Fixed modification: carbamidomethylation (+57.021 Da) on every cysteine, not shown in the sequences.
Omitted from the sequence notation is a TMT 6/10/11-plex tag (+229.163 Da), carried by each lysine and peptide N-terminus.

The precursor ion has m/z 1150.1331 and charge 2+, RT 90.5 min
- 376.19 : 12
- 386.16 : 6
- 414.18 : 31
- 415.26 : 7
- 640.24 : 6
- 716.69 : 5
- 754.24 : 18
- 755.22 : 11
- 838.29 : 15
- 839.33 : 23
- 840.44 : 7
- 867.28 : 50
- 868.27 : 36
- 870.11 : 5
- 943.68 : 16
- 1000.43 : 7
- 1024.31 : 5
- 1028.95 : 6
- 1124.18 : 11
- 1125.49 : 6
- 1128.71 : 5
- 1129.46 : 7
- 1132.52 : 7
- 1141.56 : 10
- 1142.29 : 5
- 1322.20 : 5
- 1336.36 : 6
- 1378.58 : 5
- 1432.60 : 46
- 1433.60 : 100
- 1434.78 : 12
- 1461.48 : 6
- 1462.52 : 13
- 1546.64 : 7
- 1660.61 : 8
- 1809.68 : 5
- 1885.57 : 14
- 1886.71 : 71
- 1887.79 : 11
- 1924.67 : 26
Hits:
1. AIPENLPPLTADFAEDK | almost certain
Mods: only the fixed ones | Formula: C99[13C]8H169N21[15N]2O32 | Calculated monoisotopic mass: 2298.2513 Da | Error: +0.1 ppm | Share of listed intensity explained: 40% | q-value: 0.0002 | Taxon: Bos taurus | Specificity: one end was not made by the enzyme | Stretches of unproven order: P3-E4, P7-L9, A11-D12, F13-D16
Fragment assignments:
- 376.19 : 12 y1+
- 386.16 : 6 a2+
- 414.18 : 31 b2+
- 415.26 : 7 b2+ 13C
- 640.24 : 6 b4+
- 716.69 : 5 y11++
- 754.24 : 18 b5+
- 755.22 : 11 b5+ 13C
- 838.29 : 15 y5+
- 839.33 : 23 a6+
- 840.44 : 7 ?
- 867.28 : 50 b6+
- 868.27 : 36 ?
- 870.11 : 5 ?
- 943.68 : 16 y15++
- 1000.43 : 7 y16++
- 1024.31 : 5 y7+
- 1028.95 : 6 ?
- 1124.18 : 11 ?
- 1125.49 : 6 y8+
- 1128.71 : 5 ?
- 1129.46 : 7 ?
- 1132.52 : 7 ?
- 1141.56 : 10 ?
- 1142.29 : 5 ?
- 1322.20 : 5 ?
- 1336.36 : 6 ?
- 1378.58 : 5 ?
- 1432.60 : 46 y11+
- 1433.60 : 100 ?
- 1434.78 : 12 ?
- 1461.48 : 6 ?
- 1462.52 : 13 ?
- 1546.64 : 7 ?
- 1660.61 : 8 ?
- 1809.68 : 5 ?
- 1885.57 : 14 ?
- 1886.71 : 71 ?
- 1887.79 : 11 ?
- 1924.67 : 26 ?

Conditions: The origin of the sample is Mus musculus. Proteolysis: trypsin. MS2 fragmentation method: CID. Fragments were measured at unit resolution, so match them within 0.5 m/z.